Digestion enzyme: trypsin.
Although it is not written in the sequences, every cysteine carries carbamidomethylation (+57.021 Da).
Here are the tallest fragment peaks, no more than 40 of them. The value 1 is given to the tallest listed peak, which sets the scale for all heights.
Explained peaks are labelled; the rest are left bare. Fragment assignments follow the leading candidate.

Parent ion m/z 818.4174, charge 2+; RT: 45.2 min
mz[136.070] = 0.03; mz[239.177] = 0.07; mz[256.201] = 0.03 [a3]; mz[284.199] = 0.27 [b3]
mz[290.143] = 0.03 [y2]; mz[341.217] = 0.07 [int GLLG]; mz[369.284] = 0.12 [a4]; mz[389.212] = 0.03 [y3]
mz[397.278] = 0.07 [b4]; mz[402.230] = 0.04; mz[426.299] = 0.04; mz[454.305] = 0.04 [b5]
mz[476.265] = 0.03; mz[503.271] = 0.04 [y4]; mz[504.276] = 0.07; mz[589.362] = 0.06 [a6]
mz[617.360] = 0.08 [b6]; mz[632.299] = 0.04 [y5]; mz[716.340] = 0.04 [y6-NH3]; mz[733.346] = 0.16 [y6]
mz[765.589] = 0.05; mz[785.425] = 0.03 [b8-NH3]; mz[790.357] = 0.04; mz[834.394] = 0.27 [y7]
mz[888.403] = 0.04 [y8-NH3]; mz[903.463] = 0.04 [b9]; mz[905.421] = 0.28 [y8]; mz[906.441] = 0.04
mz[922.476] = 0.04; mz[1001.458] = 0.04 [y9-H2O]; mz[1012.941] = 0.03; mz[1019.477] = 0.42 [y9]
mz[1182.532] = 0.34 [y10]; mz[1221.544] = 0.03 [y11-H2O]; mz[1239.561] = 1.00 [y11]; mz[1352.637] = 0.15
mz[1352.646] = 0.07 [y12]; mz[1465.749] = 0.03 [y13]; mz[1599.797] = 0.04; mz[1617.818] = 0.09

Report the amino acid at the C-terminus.
R, that is, arginine.

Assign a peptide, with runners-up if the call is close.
{"IGLLGYNATTENVDR": "near certain"}

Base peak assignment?
The peak at m/z 1239.561 belongs to y11, i.e. the last 11 residues (GYNATTENVDR), charge 1+.

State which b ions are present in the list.
b3, b4, b5, b6 and b9.

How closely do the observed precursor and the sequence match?
With a calculated m/z of 818.4205, the error comes to -3.8 ppm.